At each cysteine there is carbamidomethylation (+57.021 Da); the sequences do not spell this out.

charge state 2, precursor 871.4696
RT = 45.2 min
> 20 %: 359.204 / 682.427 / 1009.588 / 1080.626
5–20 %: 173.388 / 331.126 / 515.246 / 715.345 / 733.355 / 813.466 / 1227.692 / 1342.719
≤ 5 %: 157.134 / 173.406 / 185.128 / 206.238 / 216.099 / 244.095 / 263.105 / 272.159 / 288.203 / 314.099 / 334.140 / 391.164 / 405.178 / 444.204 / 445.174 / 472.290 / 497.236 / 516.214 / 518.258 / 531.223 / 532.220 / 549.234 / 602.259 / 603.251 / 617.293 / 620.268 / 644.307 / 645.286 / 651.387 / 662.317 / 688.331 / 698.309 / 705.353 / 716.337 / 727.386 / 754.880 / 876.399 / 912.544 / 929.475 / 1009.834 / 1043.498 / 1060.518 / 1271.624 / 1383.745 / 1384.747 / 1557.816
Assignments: 359.204 (y3); 472.290 (y4); 682.427 (y6); 813.466 (y7); 912.544 (y8); 1009.588 (y9); 1080.626 (y10); 1227.692 (y11); 1342.719 (y12); 1557.816 (y14); 185.128 (b2); 272.159 (b3); 515.246 (b5); 662.317 (b6); 733.355 (b7); 929.475 (b9); 1060.518 (b10); 1383.745 (b13); 727.386 (y13-17^2); 497.236 (b5-18); 644.307 (b6-18); 645.286 (b6-17); 715.345 (b7-18); 1043.498 (b10-17); 157.134 (a2); 705.353 (a7); 216.099 (int SQ); 244.095 (int QD); 263.105 (int DF); 331.126 (int SQD); 334.140 (int DFA); 391.164 (int QDF); 651.387 (int PVMPLL); 1384.747 (b13+i)
Suggested sequence: ALSQDFAPVMPLLPSR
Probability: 99%
Monoisotopic mass: 1740.9233 Da
Matched intensity: 84%
Bonds covered: 11 of 15
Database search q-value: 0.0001
Protein match: Ureidoglycolate lyase (FEAC_17270, A0A0D8FT94)
Protein positions: 53-68
Organism: Ferrimicrobium acidiphilum
Residues whose order the peaks leave open: A1-L2, P11-L12, P14-R16

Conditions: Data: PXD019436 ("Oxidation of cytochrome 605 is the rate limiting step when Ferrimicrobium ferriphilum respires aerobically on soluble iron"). The sample under study is from Ferrimicrobium acidiphilum DSM 19497. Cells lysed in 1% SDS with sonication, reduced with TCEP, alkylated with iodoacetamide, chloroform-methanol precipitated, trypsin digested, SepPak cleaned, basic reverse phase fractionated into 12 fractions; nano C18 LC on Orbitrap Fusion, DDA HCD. Sample conditions: run type: fraction series; strain: DSM 19497; material: cells; fraction: basic reverse phase fraction 02. Protease used: trypsin. Data were collected with HCD fragmentation on Orbitrap Fusion.